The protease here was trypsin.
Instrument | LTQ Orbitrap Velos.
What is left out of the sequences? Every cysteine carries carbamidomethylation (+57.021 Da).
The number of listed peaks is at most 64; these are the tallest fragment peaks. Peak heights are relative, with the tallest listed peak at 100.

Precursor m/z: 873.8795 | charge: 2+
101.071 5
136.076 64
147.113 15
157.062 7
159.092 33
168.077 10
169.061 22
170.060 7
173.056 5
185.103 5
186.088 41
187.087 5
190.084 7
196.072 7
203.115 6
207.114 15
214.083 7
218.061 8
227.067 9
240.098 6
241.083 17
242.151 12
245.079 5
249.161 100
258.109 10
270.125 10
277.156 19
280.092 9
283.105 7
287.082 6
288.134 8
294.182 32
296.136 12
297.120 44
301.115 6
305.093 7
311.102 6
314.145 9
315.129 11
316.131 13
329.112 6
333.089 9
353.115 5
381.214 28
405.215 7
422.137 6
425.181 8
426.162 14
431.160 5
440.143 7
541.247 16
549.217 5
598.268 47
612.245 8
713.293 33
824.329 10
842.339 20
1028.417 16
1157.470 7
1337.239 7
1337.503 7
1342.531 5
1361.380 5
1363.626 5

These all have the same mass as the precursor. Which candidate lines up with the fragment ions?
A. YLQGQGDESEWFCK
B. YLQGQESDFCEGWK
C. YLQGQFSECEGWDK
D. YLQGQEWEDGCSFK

Selected: D, YLQGQEWEDGCSFK. Ion types: b and y; matched: 5 for A, 6 for B, 5 for C and 12 for D.

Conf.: 0.99
Peak annotations:
ion	m/z
immonium Q	101.071
immonium Y	136.076
y1+	147.113
immonium W	159.092
int. DG	173.056
int. QG	186.088
int. GC	218.061
int. ED-H2O	227.067
int. QE-H2O	240.098
int. LQ	242.151
int. ED	245.079
a2+	249.161
int. QE	258.109
b2+	277.156
int. GCS-H2O	287.082
int. EW-CO	288.134
y2+	294.182
int. GQE-H2O	297.120
int. GCS	305.093
int. QGQ	314.145
int. GQE	315.129
int. EW	316.131
int. DGC	333.089
y3+	381.214
b3+	405.215
int. WED	431.160
y4+	541.247
y5+	598.268
y6+	713.293
y7-H2O+	824.329
y7+	842.339
y8+	1028.417
y9+	1157.470
y11+	1342.531